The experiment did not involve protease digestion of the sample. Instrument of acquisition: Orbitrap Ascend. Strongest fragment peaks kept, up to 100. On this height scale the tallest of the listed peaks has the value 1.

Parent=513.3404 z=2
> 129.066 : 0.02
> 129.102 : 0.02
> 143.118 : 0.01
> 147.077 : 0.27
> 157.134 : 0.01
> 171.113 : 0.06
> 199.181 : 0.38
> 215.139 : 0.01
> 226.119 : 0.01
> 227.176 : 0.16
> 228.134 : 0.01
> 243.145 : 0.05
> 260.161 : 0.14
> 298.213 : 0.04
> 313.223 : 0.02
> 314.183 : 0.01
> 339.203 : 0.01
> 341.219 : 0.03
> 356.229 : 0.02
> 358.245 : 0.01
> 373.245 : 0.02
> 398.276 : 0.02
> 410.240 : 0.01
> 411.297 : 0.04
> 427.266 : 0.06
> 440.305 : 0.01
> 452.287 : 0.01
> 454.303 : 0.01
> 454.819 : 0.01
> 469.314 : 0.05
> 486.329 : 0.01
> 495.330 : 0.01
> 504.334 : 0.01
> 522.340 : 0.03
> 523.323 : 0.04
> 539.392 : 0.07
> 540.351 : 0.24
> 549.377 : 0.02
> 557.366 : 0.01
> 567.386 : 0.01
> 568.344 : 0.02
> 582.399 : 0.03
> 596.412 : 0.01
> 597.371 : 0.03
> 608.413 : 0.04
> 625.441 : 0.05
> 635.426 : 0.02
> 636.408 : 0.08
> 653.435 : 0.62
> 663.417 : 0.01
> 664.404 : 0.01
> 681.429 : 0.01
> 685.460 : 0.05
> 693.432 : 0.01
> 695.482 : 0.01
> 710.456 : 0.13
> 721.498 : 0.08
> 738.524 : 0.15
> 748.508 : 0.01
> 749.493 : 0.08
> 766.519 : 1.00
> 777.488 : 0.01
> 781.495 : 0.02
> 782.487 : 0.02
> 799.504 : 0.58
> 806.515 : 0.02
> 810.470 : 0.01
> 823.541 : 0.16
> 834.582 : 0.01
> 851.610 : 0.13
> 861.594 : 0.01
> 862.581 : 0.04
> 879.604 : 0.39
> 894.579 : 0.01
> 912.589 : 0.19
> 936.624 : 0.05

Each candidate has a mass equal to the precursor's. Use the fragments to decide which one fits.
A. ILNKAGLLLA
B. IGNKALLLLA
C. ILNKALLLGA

ILNKALLLGA, candidate C. b and y ions matched: 13 for A, 6 for B and 17 for C.

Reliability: almost certain, 99%
Fragment annotation: 766.52 = b7; 653.44 = b6; 799.50 = y8; 879.60 = b8; 199.18 = a2; 147.08 = y2; 540.35 = b5; 912.59 = y9; 227.18 = b2; 738.52 = a7; 260.16 = y3; 851.61 = a8; 749.49 = b7-NH3; 636.41 = b6-NH3; 171.11 = internal LG; 427.27 = internal LNKA; 469.31 = b4; 625.44 = a6; 936.62 = b9; 685.46 = y7; 243.15 = internal NK; 298.21 = internal ALL; 411.30 = internal ALLL; 523.32 = b5-NH3; 862.58 = b8-NH3; 341.22 = b3; 522.34 = b5-H2O; 373.25 = y4; 129.07 = y2-H2O; 356.23 = internal LNK; 635.43 = b6-H2O; 313.22 = a3; 861.59 = b8-H2O; 748.51 = b7-H2O; 504.33 = parent-H2O^2; 143.12 = internal LG-CO; 486.33 = y5; 314.18 = internal NKA; 440.31 = b8^2; 228.13 = internal LN; 452.29 = b4-NH3; 557.37 = y6